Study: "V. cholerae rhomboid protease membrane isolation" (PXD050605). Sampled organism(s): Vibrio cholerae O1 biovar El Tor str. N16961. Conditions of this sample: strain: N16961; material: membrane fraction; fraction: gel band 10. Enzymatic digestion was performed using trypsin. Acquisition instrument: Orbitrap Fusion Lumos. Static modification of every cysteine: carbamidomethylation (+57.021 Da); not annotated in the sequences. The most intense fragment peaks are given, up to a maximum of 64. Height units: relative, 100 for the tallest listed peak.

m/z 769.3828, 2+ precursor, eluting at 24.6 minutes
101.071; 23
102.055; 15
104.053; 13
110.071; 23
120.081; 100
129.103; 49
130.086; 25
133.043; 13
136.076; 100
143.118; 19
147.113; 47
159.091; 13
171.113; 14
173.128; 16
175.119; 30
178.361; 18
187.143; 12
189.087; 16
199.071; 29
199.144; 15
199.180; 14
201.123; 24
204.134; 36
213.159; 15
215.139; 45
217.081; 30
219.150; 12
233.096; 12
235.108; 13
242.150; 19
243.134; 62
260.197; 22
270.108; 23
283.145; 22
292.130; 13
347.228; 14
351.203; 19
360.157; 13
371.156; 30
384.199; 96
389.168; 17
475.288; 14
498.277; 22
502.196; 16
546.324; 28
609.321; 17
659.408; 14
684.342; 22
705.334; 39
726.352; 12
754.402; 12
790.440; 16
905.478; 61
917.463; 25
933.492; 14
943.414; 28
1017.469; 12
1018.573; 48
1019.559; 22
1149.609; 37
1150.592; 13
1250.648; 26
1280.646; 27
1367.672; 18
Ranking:
1. DTATMLDMLAQSIK (0.99)
Formula: C64H112N16O23S2
Calculated mass: 1536.7528 Da
Precursor error: -1.1 ppm
Bond coverage: 12 of 13
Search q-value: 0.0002
Species: Vibrio cholerae
Residues whose order the peaks leave open: D1-T2
Fragment matches:
101.071; 23 imm Q
102.055; 15 none
104.053; 13 imm M
110.071; 23 none
120.081; 100 none
129.103; 49 y1-H2O
130.086; 25 y1-NH3
133.043; 13 none
136.076; 100 none
143.118; 19 none
147.113; 47 y1
159.091; 13 none
171.113; 14 none
173.128; 16 none
175.119; 30 none
178.361; 18 none
187.143; 12 none
189.087; 16 a2
199.071; 29 b2-H2O
199.144; 15 none
199.180; 14 none
201.123; 24 none
204.134; 36 none
213.159; 15 none
215.139; 45 none
217.081; 30 b2
219.150; 12 none
233.096; 12 none
235.108; 13 none
242.150; 19 none
243.134; 62 none
260.197; 22 y2
270.108; 23 b3-H2O
283.145; 22 none
292.130; 13 none
347.228; 14 y3
351.203; 19 none
360.157; 13 int(MLD)
371.156; 30 b4-H2O
384.199; 96 none
389.168; 17 b4
475.288; 14 y4
498.277; 22 none
502.196; 16 b5-H2O
546.324; 28 y5
609.321; 17 none
659.408; 14 y6
684.342; 22 none
705.334; 39 none
726.352; 12 none
754.402; 12 none
790.440; 16 y7
905.478; 61 y8
917.463; 25 none
933.492; 14 none
943.414; 28 none
1017.469; 12 none
1018.573; 48 y9
1019.559; 22 none
1149.609; 37 y10
1150.592; 13 none
1250.648; 26 y11
1280.646; 27 none
1367.672; 18 none